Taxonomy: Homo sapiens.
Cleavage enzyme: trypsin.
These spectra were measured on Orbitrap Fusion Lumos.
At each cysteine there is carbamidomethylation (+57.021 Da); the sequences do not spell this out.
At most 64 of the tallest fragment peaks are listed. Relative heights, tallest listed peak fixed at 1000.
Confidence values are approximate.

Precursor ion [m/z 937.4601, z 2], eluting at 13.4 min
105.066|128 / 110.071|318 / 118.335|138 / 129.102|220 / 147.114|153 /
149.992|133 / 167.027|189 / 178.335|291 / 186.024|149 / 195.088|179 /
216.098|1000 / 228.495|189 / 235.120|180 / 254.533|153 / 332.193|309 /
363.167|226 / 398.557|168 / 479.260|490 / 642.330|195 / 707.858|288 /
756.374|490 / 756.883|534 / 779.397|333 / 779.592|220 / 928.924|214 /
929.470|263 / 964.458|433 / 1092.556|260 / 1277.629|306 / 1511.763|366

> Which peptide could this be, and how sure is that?
SQFPHGQKGQHYFGQK
Match confidence: firm

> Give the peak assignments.
Imm-H 110.071 | y1-H2O+ 129.102 | y1+ 147.114 | internal-HG 195.088 | b2+ 216.098 | internal-PH 235.120 | y3+ 332.193 | b3+ 363.167 | y4+ 479.260 | y5+ 642.330 | y12++ 707.858 | y13++ 756.374 | y13++ isotope 756.883 | y6+ 779.397 | y8+ 964.458 | y9+ 1092.556 | y11+ 1277.629 | y13+ 1511.763

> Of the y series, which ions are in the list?
y1, y3, y4, y5, y6, y8, y9, y11, y12 and y13.

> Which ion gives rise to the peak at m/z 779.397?
The identity of the m/z 779.397 peak is y6+: the last 6 residues (HYFGQK), charge 1+.

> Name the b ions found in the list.
b2 and b3.

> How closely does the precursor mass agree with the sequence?
The computed m/z is 937.4583; the error is therefore +2.0 ppm.